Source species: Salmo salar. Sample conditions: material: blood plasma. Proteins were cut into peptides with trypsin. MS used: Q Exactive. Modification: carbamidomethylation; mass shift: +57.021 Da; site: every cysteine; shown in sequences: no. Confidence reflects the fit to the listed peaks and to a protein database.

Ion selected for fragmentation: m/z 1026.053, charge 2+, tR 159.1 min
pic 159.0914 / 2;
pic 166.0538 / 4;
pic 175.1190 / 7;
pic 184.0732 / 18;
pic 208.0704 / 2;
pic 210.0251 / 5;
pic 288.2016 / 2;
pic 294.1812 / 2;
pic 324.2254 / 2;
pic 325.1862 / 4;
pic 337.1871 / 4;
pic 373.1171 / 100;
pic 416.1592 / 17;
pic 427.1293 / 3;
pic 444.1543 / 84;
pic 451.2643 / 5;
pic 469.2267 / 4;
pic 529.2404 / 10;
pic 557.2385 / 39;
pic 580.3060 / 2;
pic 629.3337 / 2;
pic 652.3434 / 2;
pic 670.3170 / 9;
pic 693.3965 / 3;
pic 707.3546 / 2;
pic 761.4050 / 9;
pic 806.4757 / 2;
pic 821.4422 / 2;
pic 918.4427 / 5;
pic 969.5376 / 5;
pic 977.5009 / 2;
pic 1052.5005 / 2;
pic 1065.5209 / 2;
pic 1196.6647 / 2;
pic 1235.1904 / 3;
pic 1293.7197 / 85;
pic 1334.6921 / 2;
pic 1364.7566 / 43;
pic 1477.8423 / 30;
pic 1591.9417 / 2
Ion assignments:
175.1190	y1+
288.2016	y2+
451.2643	y3+
580.3060	y4+
693.3965	y5+
806.4757	y6+
969.5376	y7+
1196.6647	y9+
1293.7197	y10+
1364.7566	y11+
1477.8423	y12+
373.1171	b3-NH3+
444.1543	b4-NH3+
557.2385	b5-NH3+
670.3170	b6-NH3+
325.1862	int. PNI
Call: QNM[+15.9949]ALLAPNIYILEYLR (99%)
Matched intensity: 80%; Cleavages seen: 11 of 16; Observed mass: 2050.091 Da; Peptide ends: one end was not made by the enzyme